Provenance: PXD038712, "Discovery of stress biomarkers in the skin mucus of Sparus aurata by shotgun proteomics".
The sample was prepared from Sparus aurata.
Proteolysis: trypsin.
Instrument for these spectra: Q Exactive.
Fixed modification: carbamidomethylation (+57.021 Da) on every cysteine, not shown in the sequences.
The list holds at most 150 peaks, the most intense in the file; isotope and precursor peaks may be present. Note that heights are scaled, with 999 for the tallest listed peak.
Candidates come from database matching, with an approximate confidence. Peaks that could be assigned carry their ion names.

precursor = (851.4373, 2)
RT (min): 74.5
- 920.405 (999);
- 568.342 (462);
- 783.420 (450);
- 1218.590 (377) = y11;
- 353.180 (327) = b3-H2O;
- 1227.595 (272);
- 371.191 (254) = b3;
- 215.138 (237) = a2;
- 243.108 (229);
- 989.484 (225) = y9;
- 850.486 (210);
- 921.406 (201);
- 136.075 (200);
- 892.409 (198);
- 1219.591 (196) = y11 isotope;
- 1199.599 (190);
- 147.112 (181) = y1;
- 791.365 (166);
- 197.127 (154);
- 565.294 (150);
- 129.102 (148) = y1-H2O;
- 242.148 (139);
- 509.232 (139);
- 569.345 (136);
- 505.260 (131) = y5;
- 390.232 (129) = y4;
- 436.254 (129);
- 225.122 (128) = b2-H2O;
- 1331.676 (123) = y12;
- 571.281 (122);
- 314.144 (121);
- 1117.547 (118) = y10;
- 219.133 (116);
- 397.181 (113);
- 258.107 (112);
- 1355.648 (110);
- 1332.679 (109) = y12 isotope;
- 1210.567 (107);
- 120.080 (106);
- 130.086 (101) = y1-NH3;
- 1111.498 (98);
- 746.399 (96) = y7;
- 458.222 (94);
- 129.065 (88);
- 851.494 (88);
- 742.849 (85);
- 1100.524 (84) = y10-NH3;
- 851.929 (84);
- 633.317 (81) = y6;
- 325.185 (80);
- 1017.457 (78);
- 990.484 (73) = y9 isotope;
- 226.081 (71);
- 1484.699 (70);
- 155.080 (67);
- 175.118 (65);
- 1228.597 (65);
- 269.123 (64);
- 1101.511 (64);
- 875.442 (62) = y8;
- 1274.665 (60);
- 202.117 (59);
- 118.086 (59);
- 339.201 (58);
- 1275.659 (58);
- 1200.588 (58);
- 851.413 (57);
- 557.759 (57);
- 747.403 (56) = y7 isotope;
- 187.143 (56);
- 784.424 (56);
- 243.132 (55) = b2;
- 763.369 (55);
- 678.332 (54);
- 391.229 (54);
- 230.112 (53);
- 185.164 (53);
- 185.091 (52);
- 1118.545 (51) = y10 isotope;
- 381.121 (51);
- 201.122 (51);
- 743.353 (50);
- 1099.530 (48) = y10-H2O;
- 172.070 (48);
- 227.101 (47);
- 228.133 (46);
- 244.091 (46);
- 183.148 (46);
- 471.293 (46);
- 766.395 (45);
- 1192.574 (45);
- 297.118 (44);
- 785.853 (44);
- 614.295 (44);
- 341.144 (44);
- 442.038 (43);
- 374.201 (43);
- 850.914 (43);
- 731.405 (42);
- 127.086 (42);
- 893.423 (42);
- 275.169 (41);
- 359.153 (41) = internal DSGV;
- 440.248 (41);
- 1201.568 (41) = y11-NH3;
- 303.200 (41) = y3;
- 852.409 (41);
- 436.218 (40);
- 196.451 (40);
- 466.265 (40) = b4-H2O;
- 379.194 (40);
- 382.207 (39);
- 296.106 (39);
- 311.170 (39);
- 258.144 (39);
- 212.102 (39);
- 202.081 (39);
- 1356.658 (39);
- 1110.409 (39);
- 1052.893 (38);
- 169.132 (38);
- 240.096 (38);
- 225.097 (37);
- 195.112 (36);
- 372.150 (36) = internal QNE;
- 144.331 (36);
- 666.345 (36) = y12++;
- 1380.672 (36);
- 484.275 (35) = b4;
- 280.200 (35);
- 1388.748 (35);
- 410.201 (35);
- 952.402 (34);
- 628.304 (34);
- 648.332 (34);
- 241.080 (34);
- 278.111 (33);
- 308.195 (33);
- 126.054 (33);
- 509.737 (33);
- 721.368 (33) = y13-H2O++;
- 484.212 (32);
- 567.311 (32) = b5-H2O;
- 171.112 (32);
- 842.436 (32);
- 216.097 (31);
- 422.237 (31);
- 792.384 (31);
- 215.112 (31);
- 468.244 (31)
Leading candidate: ELQLTQNELQDSGVK
Match probability: 0.99
PTMs: none
Formula: C71H120N20O28
Theoretical neutral mass: 1700.8581 Da
Precursor error: +1.1 ppm
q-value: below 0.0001
Protein's organism: Sparus aurata
Measured neutral mass: 1700.860 Da
Further peaks fit a co-eluting peptide: VERADGYEPPIQETV (2+), giving 118.086 y1, 219.133 y2, 571.281 b5, 628.304 b6, 783.420 y7, 791.365 b7, 920.405 b8, 1017.457 b9, 1227.595 b11, 1355.648 b12, 1484.699 b13